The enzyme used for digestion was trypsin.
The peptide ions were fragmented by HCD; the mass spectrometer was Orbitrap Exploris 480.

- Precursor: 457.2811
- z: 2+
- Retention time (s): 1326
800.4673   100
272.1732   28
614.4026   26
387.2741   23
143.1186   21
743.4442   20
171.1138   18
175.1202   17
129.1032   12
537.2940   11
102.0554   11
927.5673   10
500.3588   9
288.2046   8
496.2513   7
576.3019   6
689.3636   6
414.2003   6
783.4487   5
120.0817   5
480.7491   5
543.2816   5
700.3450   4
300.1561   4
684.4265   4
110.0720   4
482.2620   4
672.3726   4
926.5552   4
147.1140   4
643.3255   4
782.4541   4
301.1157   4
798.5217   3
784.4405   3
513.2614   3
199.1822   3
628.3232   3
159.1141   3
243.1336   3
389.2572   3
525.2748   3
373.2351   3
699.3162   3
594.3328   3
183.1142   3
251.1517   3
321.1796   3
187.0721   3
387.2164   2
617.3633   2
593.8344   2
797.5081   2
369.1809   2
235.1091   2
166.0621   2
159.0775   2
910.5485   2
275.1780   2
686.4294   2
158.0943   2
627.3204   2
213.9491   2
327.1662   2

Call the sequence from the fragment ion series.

Precursor: m/z 457.2811; charge: 2+; neutral mass: 912.548 Da.

y fragments, read from the C-terminus, starting with one water and one proton (19.018):
y1 175.1202: +156.1024 = R
y2 288.2046: +113.0844 = L/I
y3 387.2741: +99.0695 = V
y4 500.3588: +113.0847 = L/I
y5 614.4026: +114.0438 = N
y6 743.4442: +129.0416 = E
y7 800.4673: +57.0231 = G
Beyond the last y ion, up to the whole peptide (MH+): 113.09 = L/I

b series read N-terminus first; origin at a proton (1.007):
b2 171.1138: +170.1065 = possibly A + V, or G + L/I
b3 300.1561: +129.0423 = E
b4 414.2003: +114.0442 = N

Result: IGENIVIR, 912.539 Da (calculated). The masses do not tell L from I, so that choice is not read from the ladders.

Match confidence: 99%
Annotation: {"Imm-E": 102.06, "a2": 143.12, "y1-NH3": 158.09, "GE-CO internal": 159.08, "b2": 171.11, "y1": 175.12, "GE internal": 187.07, "y2": 288.20, "b3": 300.16, "GEN internal": 301.12, "y3": 387.27, "b4": 414.20, "y4": 500.36, "y5": 614.40, "y6": 743.44, "y7-H2O": 782.45, "y7": 800.47}